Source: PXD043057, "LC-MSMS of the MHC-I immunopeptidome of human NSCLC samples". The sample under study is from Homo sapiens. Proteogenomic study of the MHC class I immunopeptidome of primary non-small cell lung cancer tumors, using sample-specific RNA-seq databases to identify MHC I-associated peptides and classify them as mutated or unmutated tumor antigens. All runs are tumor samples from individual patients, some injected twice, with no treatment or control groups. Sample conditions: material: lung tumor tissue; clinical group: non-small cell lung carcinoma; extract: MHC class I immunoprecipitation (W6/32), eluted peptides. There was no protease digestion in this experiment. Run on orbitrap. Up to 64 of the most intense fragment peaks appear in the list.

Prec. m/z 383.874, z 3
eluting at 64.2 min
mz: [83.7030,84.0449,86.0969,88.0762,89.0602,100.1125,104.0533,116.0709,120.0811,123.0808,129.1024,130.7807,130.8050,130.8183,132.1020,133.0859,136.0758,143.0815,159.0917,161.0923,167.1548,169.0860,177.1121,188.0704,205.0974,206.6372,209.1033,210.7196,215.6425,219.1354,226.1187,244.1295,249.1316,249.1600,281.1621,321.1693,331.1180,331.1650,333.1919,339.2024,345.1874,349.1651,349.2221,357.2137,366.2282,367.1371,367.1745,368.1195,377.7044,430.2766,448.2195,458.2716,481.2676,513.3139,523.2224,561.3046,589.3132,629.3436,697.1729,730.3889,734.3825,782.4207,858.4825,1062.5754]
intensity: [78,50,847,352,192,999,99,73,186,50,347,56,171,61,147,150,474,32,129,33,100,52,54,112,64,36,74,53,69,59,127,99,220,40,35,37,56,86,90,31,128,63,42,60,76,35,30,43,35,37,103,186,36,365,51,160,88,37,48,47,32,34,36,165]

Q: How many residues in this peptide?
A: 9 residues in total.

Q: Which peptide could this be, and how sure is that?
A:
- STRIMLDKW	0.99

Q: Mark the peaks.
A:
Imm-L/I	86.0969
Imm-M	104.0533
Imm-W	159.0917
a2	161.0923
y1	205.0974
y2	333.1919
b3	345.1874
int LDK	357.2137
a4	430.2766
y3	448.2195
b4	458.2716
y7^2	481.2676
y4	561.3046
b5	589.3132
y8	1062.5754

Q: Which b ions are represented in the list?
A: b3, b4 and b5.